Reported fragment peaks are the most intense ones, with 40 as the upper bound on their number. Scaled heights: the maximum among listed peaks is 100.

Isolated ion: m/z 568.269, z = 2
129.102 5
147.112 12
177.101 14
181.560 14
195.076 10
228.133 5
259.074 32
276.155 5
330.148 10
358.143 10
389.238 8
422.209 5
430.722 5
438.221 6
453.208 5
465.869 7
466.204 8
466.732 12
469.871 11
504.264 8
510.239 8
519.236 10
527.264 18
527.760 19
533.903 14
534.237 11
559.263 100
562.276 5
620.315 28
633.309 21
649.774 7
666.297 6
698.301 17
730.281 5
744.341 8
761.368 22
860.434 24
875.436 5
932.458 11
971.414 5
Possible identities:
1. QM(+15.99)VQEDLEK (confidence 99%)
Chemical formula: C46H78N12O19S; Calculated monoisotopic mass: 1134.5227 Da; Source protein: Moesin (Msn, P26041); Residues: 450-458; Taxon: Mus musculus; Peptide ends: one end was not made by the enzyme; Stretches of unproven order: Q1-M2
Fragment matches:
| m/z | ion |
|---|---|
| 147.112 | y1 |
| 276.155 | y2 |
| 389.238 | y3 |
| 504.264 | y4 |
| 633.309 | y5 |
| 761.368 | y6 |
| 860.434 | y7 |
| 430.722 | y7++ |
| 129.102 | y1-H2O |
| 744.341 | y6-NH3 |
| 422.209 | y7-NH3++ |
| 259.074 | b2-NH3 |
| 358.143 | b3-NH3 |
| 971.414 | b8-H2O |
| 559.263 | p-H2O++ |
| 228.133 | int. VQ |

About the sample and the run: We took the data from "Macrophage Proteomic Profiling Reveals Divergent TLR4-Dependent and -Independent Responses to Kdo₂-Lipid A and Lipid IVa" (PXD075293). Origin (species): Mus musculus. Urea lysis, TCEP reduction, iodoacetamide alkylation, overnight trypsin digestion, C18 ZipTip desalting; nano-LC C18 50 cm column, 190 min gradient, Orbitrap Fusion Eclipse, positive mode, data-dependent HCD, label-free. Sample details: strain: immortalized bone-marrow-derived macrophages (iBMDM); material: cells; genotype: wild type; treatment: Pam3CSK4 priming then transfected Kdo2-lipid A (double stimulation); time: 6 h priming then 24 h transfection. Digest: trypsin. The spectra were recorded with HCD fragmentation.